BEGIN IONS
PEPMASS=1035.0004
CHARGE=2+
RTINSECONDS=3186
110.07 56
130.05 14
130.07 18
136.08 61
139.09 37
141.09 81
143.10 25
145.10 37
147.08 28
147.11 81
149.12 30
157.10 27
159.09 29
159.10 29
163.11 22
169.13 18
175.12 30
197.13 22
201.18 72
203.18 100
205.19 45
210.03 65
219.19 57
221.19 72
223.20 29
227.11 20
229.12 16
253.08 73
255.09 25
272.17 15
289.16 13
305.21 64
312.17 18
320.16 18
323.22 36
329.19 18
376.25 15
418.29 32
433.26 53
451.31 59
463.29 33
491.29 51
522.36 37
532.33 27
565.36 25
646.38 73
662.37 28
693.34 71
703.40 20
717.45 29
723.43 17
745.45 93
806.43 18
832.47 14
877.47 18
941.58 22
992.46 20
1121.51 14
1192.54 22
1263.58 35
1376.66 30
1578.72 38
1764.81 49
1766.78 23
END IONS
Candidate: [iTRAQ8plex]-WSDIAAEC[Carbamidomethyl]ENFLGPR
Confidence: very strong
Modifications: an iTRAQ 8-plex tag on the N-terminus and carbamidomethylation on C8 | Explained intensity: 20% | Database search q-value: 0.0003 | Measured neutral mass: 2067.986 Da | Order not fixed by the main ion series: S2-D3, C8-E9, N10-L12
Identified fragments: imm(W) at 159.09 | y1 at 175.12 | y2 at 272.17 | y3-NH3 at 312.17 | y3 at 329.19 | a1 at 463.29 | b1 at 491.29 | b3 at 693.34 | y6 at 703.40 | b4 at 806.43 | b5 at 877.47 | y8 at 992.46 | y9 at 1121.51 | y10 at 1192.54 | y11 at 1263.58 | y12 at 1376.66 | y14 at 1578.72

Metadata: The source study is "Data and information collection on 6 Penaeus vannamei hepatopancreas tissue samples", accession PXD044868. Sample species: Penaeus vannamei. Experimental condition: material: hepatopancreas; treatment: white spot syndrome virus infection; time: 12 h post infection. Protease used: trypsin. The mass spectrometer used for acquisition was Q Exactive HF.